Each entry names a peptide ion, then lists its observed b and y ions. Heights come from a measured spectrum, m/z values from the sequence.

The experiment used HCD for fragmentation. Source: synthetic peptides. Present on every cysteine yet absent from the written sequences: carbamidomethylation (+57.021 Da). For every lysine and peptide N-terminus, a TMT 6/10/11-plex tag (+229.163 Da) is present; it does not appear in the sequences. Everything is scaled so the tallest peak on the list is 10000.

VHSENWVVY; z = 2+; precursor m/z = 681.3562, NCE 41
* 182.081; 1000 <y1>
* 281.150; 500 <y2>
* 329.239; 3301 <b1>
* 341.690; 3601 <b4^2+>
* 398.711; 10000 <b5^2+>
* 466.298; 5898 <b2>
* 491.751; 1500 <b6^2+>
* 553.330; 2300 <b3>
* 682.372; 3899 <b4>
* 796.415; 9902 <b5>
* 982.494; 700 <b6>

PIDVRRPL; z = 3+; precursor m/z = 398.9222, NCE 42
* 229.155; 3501 <y2>
* 271.182; 600 <y4^2+>
* 320.716; 10000 <y5^2+>
* 327.223; 600 <b1>
* 378.230; 700 <y6^2+>
* 385.256; 2100 <y3>
* 405.755; 300 <b5^2+>
* 440.307; 2600 <b2>
* 483.806; 100 <b6^2+>
* 555.334; 5801 <b3>
* 640.425; 200 <y5>

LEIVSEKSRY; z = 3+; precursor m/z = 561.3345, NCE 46
* 182.081; 200 <y1>
* 338.182; 300 <y2>
* 343.254; 2500 <b1>
* 391.740; 400 <y4^2+>
* 425.214; 400 <y3>
* 472.297; 10000 <b2>
* 499.777; 100 <y6^2+>
* 549.311; 200 <y7^2+>
* 585.381; 4600 <b3>
* 605.853; 500 <y8^2+>
* 629.395; 400 <b7^2+>
* 670.375; 400 <y9^2+>
* 684.449; 1700 <b4>
* 771.481; 900 <b5>
* 782.472; 400 <y4>
* 900.524; 600 <b6>
* 911.515; 200 <y5>
* 998.547; 1100 <y6>
* 1097.615; 1000 <y7>
* 1210.699; 500 <y8>
* 1339.742; 500 <y9>

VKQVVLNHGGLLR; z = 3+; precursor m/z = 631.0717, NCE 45
* 175.119; 8799 <y1>
* 288.203; 1000 <y2>
* 326.698; 800 <y6^2+>
* 329.239; 3701 <b1>
* 343.752; 3401 <b2^2+>
* 401.287; 300 <y3>
* 407.781; 10000 <b3^2+>
* 457.315; 7798 <b4^2+>
* 458.309; 1700 <y4>
* 506.850; 5298 <b5^2+>
* 515.330; 4399 <y5>
* 563.392; 2400 <b6^2+>
* 620.413; 4299 <b7^2+>
* 652.389; 2400 <y6>
* 686.497; 900 <b2>
* 766.432; 1899 <y7>
* 781.988; 400 <y12^2+>
* 814.555; 1400 <b3>
* 879.516; 2100 <y8>
* 913.624; 900 <b4>
* 978.584; 1400 <y9>
* 1012.692; 300 <b5>
* 1077.653; 700 <y10>
* 1205.711; 600 <y11>
* 1239.819; 200 <b7>

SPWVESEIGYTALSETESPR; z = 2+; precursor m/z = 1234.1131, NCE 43
* 175.119; 2600 <y1>
* 272.172; 2700 <y2>
* 317.202; 10000 <b1>
* 359.204; 4399 <y3>
* 414.255; 600 <b2>
* 488.246; 1000 <y4>
* 589.294; 3501 <y5>
* 600.334; 4900 <b3>
* 699.403; 3000 <b4>
* 718.337; 700 <y6>
* 805.369; 800 <y7>
* 828.445; 2400 <b5>
* 915.477; 1100 <b6>
* 918.453; 900 <y8>
* 989.490; 1100 <y9>
* 1044.520; 1899 <b7>
* 1090.537; 600 <y10>
* 1157.604; 700 <b8>
* 1214.625; 1100 <b9>
* 1310.622; 1600 <y12>
* 1423.706; 1400 <y13>
* 1639.781; 1400 <y15>

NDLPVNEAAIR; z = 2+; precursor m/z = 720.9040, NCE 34
* 175.119; 3201 <y1>
* 288.203; 300 <y2>
* 344.213; 1500 <b1>
* 359.240; 400 <y3>
* 430.277; 2700 <y4>
* 459.240; 10000 <b2>
* 559.320; 400 <y5>
* 572.324; 5298 <b3>
* 669.377; 400 <b4>
* 673.363; 400 <y6>
* 768.445; 1600 <b5>
* 772.431; 300 <y7>
* 869.484; 3999 <y8>
* 882.488; 900 <b6>
* 982.568; 4399 <y9>
* 1011.531; 1100 <b7>
* 1082.568; 700 <b8>
* 1097.595; 700 <y10>
* 1153.605; 900 <b9>
* 1266.689; 400 <b10>

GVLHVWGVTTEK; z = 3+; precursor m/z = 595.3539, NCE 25
* 303.687; 200 <y3^2+>
* 318.705; 6299 <b4^2+>
* 368.239; 7300 <b5^2+>
* 376.276; 1700 <y1>
* 461.279; 4500 <b6^2+>
* 489.790; 10000 <b7^2+>
* 499.344; 1000 <b3>
* 505.318; 2800 <y2>
* 539.324; 7300 <b8^2+>
* 574.829; 600 <y8^2+>
* 589.848; 2800 <b9^2+>
* 606.366; 4199 <y3>
* 636.403; 3301 <b4>
* 640.372; 1000 <b10^2+>
* 643.359; 200 <y9^2+>
* 704.893; 800 <b11^2+>
* 707.414; 7798 <y4>
* 735.471; 2900 <b5>
* 806.482; 1801 <y5>
* 863.504; 4500 <y6>
* 978.572; 200 <b7>
* 1049.583; 2500 <y7>
* 1148.651; 200 <y8>

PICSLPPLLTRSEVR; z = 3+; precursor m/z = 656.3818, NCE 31
* 175.119; 2600 <y1>
* 274.187; 7300 <y2>
* 374.209; 100 <y6^2+>
* 430.751; 100 <y7^2+>
* 440.307; 700 <b2>
* 490.262; 300 <y4>
* 584.346; 1600 <y10^2+>
* 600.338; 500 <b3>
* 640.888; 700 <y11^2+>
* 646.363; 400 <y5>
* 684.404; 400 <y12^2+>
* 687.370; 1600 <b4>
* 739.442; 300 <b11^2+>
* 764.419; 1000 <y13^2+>
* 782.958; 200 <b12^2+>
* 800.454; 3101 <b5>
* 820.961; 400 <y14^2+>
* 847.479; 10000 <b13^2+>
* 860.495; 200 <y7>
* 897.013; 2100 <b14^2+>
* 897.507; 1801 <b6>
* 1070.632; 300 <y9>
* 1107.643; 200 <b8>
* 1167.684; 400 <y10>

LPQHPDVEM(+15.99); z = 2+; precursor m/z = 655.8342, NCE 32
* 166.053; 1300 <y1>
* 295.096; 800 <y2>
* 343.254; 3799 <b1>
* 353.216; 2100 <b4^2+>
* 394.164; 400 <y3>
* 401.742; 300 <b5^2+>
* 440.307; 300 <b2>
* 459.256; 9600 <b6^2+>
* 508.790; 3000 <b7^2+>
* 568.366; 6201 <b3>
* 573.311; 5098 <b8^2+>
* 606.244; 4199 <y5>
* 705.424; 10000 <b4>
* 743.303; 300 <y6>
* 917.504; 1000 <b6>
* 968.414; 700 <y8>
* 1016.573; 500 <b7>
* 1145.615; 400 <b8>